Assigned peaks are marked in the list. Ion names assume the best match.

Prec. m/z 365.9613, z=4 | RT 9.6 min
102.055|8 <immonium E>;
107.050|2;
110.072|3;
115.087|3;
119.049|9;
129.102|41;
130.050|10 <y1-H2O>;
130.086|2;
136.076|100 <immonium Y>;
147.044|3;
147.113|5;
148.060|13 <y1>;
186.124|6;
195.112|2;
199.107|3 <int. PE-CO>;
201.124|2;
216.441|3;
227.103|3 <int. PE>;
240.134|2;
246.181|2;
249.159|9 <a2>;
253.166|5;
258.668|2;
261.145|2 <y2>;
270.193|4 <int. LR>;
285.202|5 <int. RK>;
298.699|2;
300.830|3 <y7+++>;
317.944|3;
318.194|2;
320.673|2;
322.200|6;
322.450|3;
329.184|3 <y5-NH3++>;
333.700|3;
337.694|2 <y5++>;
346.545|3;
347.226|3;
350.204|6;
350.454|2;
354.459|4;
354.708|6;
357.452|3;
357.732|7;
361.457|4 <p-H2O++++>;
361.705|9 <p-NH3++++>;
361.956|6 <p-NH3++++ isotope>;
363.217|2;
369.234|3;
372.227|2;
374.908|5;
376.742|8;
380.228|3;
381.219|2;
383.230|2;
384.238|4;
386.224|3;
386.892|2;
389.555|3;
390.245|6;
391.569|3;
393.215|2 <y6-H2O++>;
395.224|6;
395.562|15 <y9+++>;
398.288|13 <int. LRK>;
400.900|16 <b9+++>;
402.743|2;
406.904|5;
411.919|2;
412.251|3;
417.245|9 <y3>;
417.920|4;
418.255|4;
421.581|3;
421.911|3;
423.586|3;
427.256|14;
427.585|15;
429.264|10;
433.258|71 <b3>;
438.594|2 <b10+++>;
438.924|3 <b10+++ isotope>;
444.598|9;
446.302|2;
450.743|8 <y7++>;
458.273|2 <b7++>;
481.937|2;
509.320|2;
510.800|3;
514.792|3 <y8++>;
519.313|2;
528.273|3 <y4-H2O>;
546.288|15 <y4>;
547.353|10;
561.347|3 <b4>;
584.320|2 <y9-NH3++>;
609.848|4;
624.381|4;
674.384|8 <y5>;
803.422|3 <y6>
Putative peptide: YLRKPEKERIE
Est. probability: 0.99
Alternative assignments: none in contention
Mods: none | Formula: C65H109N19O19 | Explained intensity: 55% | Bond coverage: 9 of 10 | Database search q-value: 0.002 | Measured neutral mass: 1459.816 Da | Order not fixed by the main ion series: Y1-L2

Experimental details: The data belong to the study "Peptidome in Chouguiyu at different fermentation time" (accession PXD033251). The analysed material came from Siniperca chuatsi. The study profiles the peptidome of Chouguiyu, a traditional fermented mandarin fish, after 0, 4 and 8 days of fermentation, with three samples per time point. It aims to identify ACE inhibitory peptides, their precursor proteins, and the microbes whose proteases may form them. Sample details: material: fermented fish (Chouguiyu); treatment: spontaneous fermentation; time: 8 days fermentation; extract: peptide extract (0.01 M HCl, ethanol deproteinised). Protease treatment was omitted before the peptides were measured. Spectra from Q Exactive HF, fragmentation method HCD.